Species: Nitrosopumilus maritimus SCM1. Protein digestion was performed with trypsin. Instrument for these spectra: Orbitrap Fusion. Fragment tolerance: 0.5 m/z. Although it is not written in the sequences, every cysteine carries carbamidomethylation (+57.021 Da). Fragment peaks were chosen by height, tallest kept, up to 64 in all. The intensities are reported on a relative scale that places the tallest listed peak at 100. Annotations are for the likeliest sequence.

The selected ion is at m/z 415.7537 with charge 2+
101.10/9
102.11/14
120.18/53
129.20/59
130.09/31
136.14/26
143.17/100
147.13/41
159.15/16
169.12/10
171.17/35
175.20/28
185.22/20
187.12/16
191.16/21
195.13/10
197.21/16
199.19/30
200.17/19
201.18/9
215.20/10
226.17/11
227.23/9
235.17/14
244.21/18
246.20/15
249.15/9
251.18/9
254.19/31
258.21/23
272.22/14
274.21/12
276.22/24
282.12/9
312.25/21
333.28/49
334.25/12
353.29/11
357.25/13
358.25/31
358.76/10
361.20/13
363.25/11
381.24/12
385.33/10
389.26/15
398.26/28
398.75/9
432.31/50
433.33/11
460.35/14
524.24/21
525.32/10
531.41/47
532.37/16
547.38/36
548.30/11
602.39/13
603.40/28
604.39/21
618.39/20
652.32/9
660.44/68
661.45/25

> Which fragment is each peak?
mz,ion
147.13,y1
246.20,y2
333.28,y3
432.31,y4
531.41,y5
187.12,b2
129.20,y1-18
169.12,b2-18
282.12,b3-18
381.24,b4-18
102.11,a1
159.15,a2
272.22,a3
433.33,y4+i
532.37,y5+i

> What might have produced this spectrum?
  EGIVVSVK: near certain

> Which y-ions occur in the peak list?
y1, y2, y3, y4 and y5.

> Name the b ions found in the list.
b2.